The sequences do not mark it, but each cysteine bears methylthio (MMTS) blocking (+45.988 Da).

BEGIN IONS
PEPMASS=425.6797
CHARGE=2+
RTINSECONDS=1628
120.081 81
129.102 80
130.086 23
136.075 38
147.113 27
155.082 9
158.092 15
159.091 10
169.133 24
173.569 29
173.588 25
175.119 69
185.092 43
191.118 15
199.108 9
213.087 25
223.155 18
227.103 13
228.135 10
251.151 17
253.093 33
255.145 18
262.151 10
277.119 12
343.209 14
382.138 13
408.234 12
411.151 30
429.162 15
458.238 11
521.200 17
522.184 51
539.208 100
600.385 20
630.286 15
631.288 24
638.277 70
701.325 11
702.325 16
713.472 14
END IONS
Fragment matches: y1 at 175.119, y2 at 262.151, y3 at 411.151, y4 at 539.208, y5 at 638.277, b2 at 213.087, y1-NH3 at 158.092, y4-H2O at 521.200, y4-NH3 at 522.184, a2 at 185.092
Potential peptides:
  DPVQCSR: near certain
Modified residues: only the fixed ones | Chemical formula: C32H55N11O12S2 | Intensity explained: 40% | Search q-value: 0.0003 | Precursor neutral mass: 849.345 Da | Order not fixed by the main ion series: D1-P2

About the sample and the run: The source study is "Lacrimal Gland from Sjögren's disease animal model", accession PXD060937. The sample comes from Mus musculus. The proteins had been digested by trypsin. The spectra come from Orbitrap Fusion ETD, and fragmentation was by HCD.